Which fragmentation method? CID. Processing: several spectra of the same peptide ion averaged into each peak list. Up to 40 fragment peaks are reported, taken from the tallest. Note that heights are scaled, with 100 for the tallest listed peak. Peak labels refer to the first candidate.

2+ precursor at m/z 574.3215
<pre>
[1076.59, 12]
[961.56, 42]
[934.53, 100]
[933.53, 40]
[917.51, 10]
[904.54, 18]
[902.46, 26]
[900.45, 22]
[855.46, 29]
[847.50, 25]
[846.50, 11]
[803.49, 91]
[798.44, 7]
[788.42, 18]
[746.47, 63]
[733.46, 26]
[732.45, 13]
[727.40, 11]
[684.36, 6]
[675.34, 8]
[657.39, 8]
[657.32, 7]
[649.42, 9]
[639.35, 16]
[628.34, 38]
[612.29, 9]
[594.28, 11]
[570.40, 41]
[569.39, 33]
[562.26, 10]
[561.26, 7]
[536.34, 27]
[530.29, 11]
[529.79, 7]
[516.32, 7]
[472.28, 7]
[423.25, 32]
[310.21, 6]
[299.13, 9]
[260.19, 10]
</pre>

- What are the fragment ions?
  260.19 (y2 +LK), 423.25 (y3 +Y), 536.34 (y4 +I), 649.42 (y5 +L), 746.47 (y6 +P), 803.49 (y7 +G), 904.54 (y8 +T), 961.56 (y9 +G), 1076.59 (y10 +D), 612.29 (b7), 472.28 (y9-H2O^2), 529.79 (y10-H2O^2), 594.28 (b7-H2O)

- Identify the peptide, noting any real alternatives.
  ADGTGPLIYLK (near certain)

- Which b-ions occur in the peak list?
  b7.

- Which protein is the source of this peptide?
  Tryptophan synthase beta chain 2, chloroplastic (TSB2, P43284), residues 117 to 127 (not unique: other genes encoding it, 1).

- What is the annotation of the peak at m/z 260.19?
  The ion y2 gives the peak at m/z 260.19; it corresponds to the last 2 residues (LK), charge 1+.

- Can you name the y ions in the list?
  y2, y3, y4, y5, y6, y7, y8, y9 and y10.